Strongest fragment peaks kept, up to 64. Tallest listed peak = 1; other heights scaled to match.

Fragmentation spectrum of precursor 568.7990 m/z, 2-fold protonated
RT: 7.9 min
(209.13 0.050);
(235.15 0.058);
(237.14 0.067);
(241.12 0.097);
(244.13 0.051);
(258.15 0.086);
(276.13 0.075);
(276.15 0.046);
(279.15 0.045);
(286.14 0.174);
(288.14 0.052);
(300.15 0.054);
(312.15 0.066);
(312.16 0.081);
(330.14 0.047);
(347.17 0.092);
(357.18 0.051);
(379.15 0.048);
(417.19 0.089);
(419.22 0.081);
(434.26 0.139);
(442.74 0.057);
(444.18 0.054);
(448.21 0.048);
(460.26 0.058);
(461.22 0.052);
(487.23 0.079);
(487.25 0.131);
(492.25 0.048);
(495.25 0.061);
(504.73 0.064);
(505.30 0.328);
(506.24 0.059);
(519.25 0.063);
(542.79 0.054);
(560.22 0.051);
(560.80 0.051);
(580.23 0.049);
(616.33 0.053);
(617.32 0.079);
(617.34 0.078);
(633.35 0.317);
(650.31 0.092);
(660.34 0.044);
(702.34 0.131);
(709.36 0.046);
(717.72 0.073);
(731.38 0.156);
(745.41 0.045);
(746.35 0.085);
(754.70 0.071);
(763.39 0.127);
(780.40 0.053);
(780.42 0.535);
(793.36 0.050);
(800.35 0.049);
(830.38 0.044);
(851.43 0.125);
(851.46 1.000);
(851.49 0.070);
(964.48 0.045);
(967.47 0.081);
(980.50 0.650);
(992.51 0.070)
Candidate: [Carbamidomethyl]-VEAFQASLSK
Confidence in the match: strong
Next best: -
PTMs: carbamidomethylation on the N-terminus
Chemical formula: C50H81N13O17
Monoisotopic mass: 1135.5873 Da
Precursor mass error: -3.4 ppm
Share of listed intensity explained: 52%
Bond coverage: 6 of 9
From protein: Phosphoglycerate kinase 2 (Pgk2, P09041)
Protein positions: 147-156
Neutral mass: 1135.583 Da
Order not shown by the fragments: S7-K10
Interpreted peaks: 258.15 a2, 276.13 internal FQ, 286.14 b2, 347.17 internal AFQ, 357.18 b3, 434.26 y4, 505.30 y5, 616.33 y6-NH3, 633.35 y6, 763.39 y7-NH3, 780.42 y7, 851.46 y8, 980.50 y9

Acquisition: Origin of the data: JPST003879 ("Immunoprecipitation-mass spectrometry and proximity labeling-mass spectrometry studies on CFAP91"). Sample organism: Mus musculus. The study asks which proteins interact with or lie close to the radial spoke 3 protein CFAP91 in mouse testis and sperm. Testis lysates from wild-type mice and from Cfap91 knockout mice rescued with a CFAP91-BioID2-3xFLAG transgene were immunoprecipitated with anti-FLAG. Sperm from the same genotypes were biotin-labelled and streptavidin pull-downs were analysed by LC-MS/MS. Conditions of this sample: method: nanoLC-MS/MS, timsTOF Pro. The peptides result from digestion with trypsin.